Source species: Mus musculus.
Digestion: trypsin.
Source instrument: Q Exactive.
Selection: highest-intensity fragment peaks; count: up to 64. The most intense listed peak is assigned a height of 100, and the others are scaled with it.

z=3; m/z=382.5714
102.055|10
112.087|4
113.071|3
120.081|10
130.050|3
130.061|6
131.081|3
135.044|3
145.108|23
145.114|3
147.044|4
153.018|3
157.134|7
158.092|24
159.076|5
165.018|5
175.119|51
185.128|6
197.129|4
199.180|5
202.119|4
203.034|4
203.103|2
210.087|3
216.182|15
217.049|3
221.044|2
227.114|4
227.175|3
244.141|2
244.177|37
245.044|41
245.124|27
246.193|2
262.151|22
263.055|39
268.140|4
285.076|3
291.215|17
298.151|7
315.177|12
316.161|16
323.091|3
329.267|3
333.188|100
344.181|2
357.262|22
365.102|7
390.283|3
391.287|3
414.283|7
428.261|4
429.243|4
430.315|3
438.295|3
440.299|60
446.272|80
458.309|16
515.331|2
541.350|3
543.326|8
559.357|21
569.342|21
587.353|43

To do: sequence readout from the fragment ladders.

The precursor ion at m/z 382.5714 carries charge 3+, so its neutral mass is 1144.692 Da.

y ions in order from the C-terminus, measured from water plus a proton (19.018):
y1 175.119: +156.101 = R
y2 262.151: +87.032 = S
y3 333.188: +71.037 = A
y4 446.272: +113.084 = L/I
y5 559.357: +113.085 = L/I
Interval from the last y ion to the full peptide (MH+): 586.34 = a gap of unknown composition

b series | from N-terminus | start H+ (1.007):
b1 244.177: +243.170 = V with the terminal +144.10
b2 357.262: +113.085 = L/I
b3 458.309: +101.047 = T
b4 587.353: +129.044 = E

So the match is (itraq4)-VLTEIIASR, and its mass works out to 1144.694 Da. These steps cannot tell L from I.

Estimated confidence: firm
What each peak is:
imm. E	102.055
imm. R-NH3	112.087
internal AS-CO	131.081
whole tag	145.108
internal IA-CO	157.134
y1-NH3	158.092
internal AS	159.076
y1	175.119
internal IA	185.128
internal II-CO	199.180
a1	216.182
internal II	227.175
y2-H2O	244.141
b1	244.177
y2-NH3	245.124
y2	262.151
y3-H2O	315.177
y3-NH3	316.161
a2	329.267
y3	333.188
internal LTE	344.181
b2	357.262
y4-H2O	428.261
y4-NH3	429.243
a3	430.315
b3-H2O	440.299
y4	446.272
b3	458.309
y5-H2O	541.350
y5	559.357
b4-H2O	569.342
b4	587.353